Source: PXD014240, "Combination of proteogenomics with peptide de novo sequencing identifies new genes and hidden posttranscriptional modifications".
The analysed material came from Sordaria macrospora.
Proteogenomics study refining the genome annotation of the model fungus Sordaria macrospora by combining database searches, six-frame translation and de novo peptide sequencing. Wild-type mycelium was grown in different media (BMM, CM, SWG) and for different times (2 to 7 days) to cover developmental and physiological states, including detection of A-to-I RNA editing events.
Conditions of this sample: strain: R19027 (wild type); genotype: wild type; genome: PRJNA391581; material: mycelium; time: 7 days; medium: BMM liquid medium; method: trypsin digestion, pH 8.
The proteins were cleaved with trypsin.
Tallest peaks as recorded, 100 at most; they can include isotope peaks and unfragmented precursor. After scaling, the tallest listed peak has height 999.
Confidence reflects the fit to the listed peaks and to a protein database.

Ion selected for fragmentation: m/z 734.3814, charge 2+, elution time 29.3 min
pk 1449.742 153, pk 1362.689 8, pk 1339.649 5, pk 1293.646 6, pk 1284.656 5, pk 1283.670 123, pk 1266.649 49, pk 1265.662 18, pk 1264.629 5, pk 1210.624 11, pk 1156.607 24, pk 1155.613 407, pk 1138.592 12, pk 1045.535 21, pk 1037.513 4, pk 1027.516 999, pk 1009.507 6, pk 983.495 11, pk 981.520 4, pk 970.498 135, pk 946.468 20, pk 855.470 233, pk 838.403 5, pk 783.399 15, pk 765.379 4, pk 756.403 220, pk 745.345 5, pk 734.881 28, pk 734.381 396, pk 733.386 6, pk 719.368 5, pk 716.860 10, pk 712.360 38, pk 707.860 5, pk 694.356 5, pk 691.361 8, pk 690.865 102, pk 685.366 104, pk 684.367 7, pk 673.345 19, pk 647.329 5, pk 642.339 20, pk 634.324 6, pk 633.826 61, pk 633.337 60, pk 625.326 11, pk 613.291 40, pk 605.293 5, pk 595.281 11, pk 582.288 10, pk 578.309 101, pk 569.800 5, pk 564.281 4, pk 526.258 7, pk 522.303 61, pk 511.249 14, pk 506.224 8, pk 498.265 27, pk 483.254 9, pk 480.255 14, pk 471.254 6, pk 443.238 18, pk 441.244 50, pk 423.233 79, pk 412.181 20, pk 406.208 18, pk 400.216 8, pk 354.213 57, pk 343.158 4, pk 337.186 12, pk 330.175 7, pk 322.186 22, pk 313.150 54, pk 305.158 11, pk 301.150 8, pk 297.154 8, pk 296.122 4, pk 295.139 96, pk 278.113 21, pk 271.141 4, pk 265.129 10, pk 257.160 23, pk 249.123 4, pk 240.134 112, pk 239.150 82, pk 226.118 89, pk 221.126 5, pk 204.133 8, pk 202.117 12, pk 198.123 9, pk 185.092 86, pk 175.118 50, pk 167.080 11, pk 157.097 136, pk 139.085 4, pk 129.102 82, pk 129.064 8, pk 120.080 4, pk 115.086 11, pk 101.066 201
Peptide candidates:
  SPQKGDVAYVTFR - 99%
Formula: C66H102N18O20; Monoisotopic mass: 1466.7518 Da; Mass error: -2.4 ppm; Intensity explained: 82%; Bond coverage: 12 of 12; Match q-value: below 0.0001; Protein's organism: Sordaria macrospora; Measured neutral mass: 1466.748 Da
Identified fragments:
m/z 175.12: y1
m/z 322.19: y2
m/z 423.23: y3
m/z 522.30: y4
m/z 685.37: y5
m/z 756.40: y6
m/z 855.47: y7
m/z 970.50: y8
m/z 1027.52: y9
m/z 1155.61: y10
m/z 578.31: y10++
m/z 1283.67: y11
m/z 642.34: y11++
m/z 690.87: y12++
m/z 185.09: b2
m/z 313.15: b3
m/z 441.24: b4
m/z 498.27: b5
m/z 613.29: b6
m/z 712.36: b7
m/z 783.40: b8
m/z 946.47: b9
m/z 1045.54: b10
m/z 1293.65: b12
m/z 647.33: b12++
m/z 305.16: y2-NH3
m/z 406.21: y3-NH3
m/z 1009.51: y9-H2O
m/z 1138.59: y10-NH3
m/z 569.80: y10-NH3++
m/z 1265.66: y11-H2O
m/z 1266.65: y11-NH3
m/z 633.34: y11-H2O++
m/z 633.83: y11-NH3++
m/z 167.08: b2-H2O
m/z 295.14: b3-H2O
m/z 296.12: b3-NH3
m/z 480.26: b5-H2O
m/z 595.28: b6-H2O
m/z 694.36: b7-H2O
m/z 157.10: a2
m/z 684.37: a7
m/z 734.38: precursor++
m/z 198.12: PQ-CO internal
m/z 221.13: TF-CO internal
m/z 226.12: PQ internal
m/z 249.12: TF internal
m/z 257.16: QK internal
m/z 301.15: KGD internal
m/z 343.16: GDVA internal
m/z 354.21: PQK internal
m/z 400.22: KGDV internal
m/z 526.26: PQKGD internal
m/z 625.33: PQKGDV internal
m/z 120.08: imm F
m/z 634.32: y11-NH3++ isotope
m/z 691.36: y12++ isotope
m/z 734.88: precursor++ isotope
m/z 1156.61: y10 isotope